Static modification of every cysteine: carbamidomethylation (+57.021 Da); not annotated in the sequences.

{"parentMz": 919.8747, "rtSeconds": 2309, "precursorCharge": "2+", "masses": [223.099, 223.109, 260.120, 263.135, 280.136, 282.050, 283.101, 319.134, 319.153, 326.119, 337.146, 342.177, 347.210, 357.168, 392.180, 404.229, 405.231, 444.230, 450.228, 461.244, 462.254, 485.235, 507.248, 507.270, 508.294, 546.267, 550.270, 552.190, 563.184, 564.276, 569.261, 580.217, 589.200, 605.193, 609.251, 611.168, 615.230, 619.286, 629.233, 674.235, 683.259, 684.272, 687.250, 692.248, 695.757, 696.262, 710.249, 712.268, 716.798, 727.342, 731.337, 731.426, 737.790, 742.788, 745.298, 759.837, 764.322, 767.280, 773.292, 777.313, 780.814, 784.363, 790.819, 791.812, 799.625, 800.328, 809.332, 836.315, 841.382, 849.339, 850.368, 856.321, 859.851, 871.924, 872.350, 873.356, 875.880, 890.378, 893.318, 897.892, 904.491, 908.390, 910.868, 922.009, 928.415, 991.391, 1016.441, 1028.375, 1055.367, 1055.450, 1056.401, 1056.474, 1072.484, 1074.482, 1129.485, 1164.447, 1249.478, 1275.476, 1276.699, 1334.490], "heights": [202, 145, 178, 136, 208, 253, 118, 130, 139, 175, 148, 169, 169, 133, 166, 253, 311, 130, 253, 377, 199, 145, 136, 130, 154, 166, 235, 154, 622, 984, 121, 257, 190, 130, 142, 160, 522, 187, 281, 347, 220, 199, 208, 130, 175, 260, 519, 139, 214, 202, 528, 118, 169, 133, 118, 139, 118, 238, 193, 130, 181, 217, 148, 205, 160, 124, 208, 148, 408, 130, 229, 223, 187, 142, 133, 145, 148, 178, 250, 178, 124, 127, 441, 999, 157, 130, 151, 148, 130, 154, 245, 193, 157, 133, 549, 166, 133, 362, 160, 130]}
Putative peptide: GSSGGGCFGGSSGGYGGLGGFG [very high, 99%]
Modified residues: only the fixed ones | Chemical formula: C76H107N23O29S | Error: +1.2 ppm | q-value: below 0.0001 | Protein's organism: Homo sapiens | Neutral mass: 1837.735 Da | Order not shown by the fragments: G1-C7, G10-S11, F21-G22
Interpreted peaks: 564.276 [y(7)], 563.184 [b(7)], 1129.485 [y(14)], 710.249 [b(8)], 910.868 [p-H2O^2], 841.382 [y(10)], 1275.476 [b(15)], 450.228 [y(5)], 893.318 [b(11)-H2O], 767.280 [b(9)], 784.363 [y(9)], 727.342 [y(8)], 928.415 [y(11)], 1072.484 [y(13)], 337.146 [y(4)], 223.109 [y(2)], 507.248 [y(6)], 692.248 [b(8)-H2O], 1055.367 [b(13)]

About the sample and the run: Organism: Caulobacter vibrioides NA1000. Conditions of this sample: strain: NA1000; medium: PYE. The protein sample was treated with trypsin for digestion. Mass spectrometer: timsTOF Pro.